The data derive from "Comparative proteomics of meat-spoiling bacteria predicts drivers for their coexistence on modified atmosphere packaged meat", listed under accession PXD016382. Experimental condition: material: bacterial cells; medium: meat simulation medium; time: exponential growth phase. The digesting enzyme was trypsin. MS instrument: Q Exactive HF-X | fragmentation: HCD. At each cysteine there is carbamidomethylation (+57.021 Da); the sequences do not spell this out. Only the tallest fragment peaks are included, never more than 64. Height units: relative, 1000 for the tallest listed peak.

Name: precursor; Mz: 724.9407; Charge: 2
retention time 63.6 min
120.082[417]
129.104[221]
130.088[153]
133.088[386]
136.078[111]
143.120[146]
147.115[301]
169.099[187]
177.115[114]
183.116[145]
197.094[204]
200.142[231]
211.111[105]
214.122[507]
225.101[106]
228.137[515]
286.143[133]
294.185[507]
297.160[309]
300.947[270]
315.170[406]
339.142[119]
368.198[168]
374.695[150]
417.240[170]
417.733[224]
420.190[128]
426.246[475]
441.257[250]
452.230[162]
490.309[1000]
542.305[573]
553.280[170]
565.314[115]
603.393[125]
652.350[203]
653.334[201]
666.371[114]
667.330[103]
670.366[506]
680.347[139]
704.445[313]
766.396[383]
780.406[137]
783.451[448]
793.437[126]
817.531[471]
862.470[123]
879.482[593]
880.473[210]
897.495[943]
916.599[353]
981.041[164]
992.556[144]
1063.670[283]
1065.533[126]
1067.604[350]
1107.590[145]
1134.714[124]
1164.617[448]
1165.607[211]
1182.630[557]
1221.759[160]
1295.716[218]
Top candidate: INSAFVITIPVFK
ID confidence: 99%
Molecular formula: C71H113N15O17
Error: +15.8 ppm
Intensity explained: 35%
Protein: Toxic anion resistance protein (RAK27_13155, A0AAW9JS43)
Position in protein: 251-263
Species: Carnobacterium maltaromaticum
Precursor neutral mass: 1447.867 Da
Residues whose order the peaks leave open: I1-N2, P10-V11
Peak annotations:
y1 +K	147.12
y2 +F	294.19
y4 +PV	490.31
y5 +I	603.39
y6 +T	704.45
y7 +I	817.53
y8 +V	916.60
y9 +F	1063.67
y10 +A	1134.71
b2 +IN	228.14
b3 +S	315.17
y1-H2O	129.10
y1-NH3	130.09
b2-NH3	211.11
b3-H2O	297.16
b4-H2O	368.20
a2	200.14
internal NSAF	420.19
imm. F	120.08